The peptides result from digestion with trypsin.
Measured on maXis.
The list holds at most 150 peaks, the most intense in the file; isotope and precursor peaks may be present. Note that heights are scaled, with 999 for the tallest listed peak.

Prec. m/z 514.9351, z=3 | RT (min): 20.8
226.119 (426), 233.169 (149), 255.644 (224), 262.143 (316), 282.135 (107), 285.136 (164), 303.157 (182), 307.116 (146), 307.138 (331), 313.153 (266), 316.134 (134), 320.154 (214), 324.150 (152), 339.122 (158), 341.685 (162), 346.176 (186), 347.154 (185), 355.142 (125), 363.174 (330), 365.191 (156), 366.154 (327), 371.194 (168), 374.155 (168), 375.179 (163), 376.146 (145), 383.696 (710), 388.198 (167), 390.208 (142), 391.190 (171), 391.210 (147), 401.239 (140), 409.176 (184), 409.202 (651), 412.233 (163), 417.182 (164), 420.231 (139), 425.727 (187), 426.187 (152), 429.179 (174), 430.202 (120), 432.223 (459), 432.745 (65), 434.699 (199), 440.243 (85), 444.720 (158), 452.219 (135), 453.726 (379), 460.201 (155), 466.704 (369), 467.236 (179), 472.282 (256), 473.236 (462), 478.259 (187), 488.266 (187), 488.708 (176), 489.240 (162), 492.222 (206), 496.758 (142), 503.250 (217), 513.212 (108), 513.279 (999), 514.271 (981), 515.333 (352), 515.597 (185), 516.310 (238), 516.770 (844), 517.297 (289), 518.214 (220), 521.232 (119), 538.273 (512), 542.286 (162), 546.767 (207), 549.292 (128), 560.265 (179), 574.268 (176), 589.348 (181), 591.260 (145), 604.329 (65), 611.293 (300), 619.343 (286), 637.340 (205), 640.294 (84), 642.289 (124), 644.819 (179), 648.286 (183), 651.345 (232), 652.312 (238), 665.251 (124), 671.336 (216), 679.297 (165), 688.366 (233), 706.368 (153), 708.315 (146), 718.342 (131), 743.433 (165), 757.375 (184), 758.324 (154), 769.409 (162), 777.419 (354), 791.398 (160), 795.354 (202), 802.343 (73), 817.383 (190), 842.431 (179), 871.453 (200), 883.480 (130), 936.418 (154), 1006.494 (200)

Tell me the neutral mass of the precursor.
1541.783 Da, calculated as (m/z − 1.00728) × 3.

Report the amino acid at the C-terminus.
K = lysine.

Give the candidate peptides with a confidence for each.
1) KGQSHVEASPLFDK	0.99

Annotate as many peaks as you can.
262.143 y2, 409.202 y3, 619.343 y5, 706.368 y6, 777.419 y7, 453.726 y8²⁺, 538.273 b5, 637.340 b6, 383.696 b7²⁺, 391.190 y3-H2O, 688.366 y6-H2O, 444.720 y8-H2O²⁺, 375.179 b7-NH3²⁺

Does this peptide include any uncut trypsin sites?
The number of missed sites is 1: after K1.